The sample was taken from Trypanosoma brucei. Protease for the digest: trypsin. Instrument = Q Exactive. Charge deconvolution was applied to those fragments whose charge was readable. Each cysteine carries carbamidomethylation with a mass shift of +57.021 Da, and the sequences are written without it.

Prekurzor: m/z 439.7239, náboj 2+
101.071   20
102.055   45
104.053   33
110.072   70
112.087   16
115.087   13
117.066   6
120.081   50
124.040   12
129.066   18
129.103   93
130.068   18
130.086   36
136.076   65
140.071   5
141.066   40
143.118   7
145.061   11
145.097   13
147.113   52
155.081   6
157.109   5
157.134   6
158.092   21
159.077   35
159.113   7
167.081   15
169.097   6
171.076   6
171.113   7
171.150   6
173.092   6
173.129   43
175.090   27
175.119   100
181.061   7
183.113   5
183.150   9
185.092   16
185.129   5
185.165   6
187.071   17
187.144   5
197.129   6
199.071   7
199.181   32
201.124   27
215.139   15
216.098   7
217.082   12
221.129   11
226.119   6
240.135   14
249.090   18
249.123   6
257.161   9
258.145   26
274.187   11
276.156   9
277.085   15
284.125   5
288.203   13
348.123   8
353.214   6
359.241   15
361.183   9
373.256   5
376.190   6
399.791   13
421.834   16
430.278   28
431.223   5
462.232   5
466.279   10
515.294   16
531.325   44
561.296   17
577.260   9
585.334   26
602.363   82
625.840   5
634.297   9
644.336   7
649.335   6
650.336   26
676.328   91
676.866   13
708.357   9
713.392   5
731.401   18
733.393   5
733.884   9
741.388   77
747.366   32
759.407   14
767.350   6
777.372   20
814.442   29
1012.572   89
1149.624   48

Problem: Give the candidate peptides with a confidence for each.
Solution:
1. M[Oxidation]EATGVVR - 0.99

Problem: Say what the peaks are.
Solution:
E immonium	102.055
M immonium	104.053
R-NH3 immonium	112.087
y1-H2O+	157.109
y1-NH3+	158.092
y1+	175.119
int. TGV-H2O	240.135
a2+	249.090
y2-NH3+	257.161
int. TGV	258.145
y2+	274.187
b2+	277.085
b3-CH4SO+	284.125
b3+	348.123
y3+	373.256
y4+	430.278
y5+	531.325
y6-NH3+	585.334
y6+	602.363
y7-H2O+	713.392
y7+	731.401

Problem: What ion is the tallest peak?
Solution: The ion observed at m/z 175.119 is y1+. It represents the last residue (R), charge 1+.

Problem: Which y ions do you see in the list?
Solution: y1, y2, y3, y4, y5, y6 and y7.

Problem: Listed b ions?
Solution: b2 and b3.